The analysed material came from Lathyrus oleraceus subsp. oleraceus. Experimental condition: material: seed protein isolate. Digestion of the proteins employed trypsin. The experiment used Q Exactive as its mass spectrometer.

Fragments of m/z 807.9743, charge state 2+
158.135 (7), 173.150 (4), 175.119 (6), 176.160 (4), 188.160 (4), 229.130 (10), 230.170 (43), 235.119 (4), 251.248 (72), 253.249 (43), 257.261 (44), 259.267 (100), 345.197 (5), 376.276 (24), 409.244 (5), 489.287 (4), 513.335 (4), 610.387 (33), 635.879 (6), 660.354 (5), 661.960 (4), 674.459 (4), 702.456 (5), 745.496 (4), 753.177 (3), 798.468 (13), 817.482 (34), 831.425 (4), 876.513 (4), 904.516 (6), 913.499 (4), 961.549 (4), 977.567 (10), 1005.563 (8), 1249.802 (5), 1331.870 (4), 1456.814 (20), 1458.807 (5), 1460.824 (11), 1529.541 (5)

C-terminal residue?
Lysine, symbol K.

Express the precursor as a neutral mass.
1613.934 Da, calculated as (m/z − 1.00728) × 2.

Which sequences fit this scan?
[+229.1629]-DK[+229.1629]DSTPHK[+229.1629] - 99%

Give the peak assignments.
whole tag at 230.17; b1 at 345.20; y1 at 376.28; y2 at 513.34; y3 at 610.39; y7^2 at 635.88; a2 at 674.46; b2 at 702.46; y5 at 798.47; b3 at 817.48; b4 at 904.52; y6 at 913.50; a5 at 977.57; b5 at 1005.56

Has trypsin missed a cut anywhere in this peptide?
1 (after K2).

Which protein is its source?
Uncharacterized protein (KIW84_040763, A0A9D5AKI1, Pisum sativum), residues 83 to 90.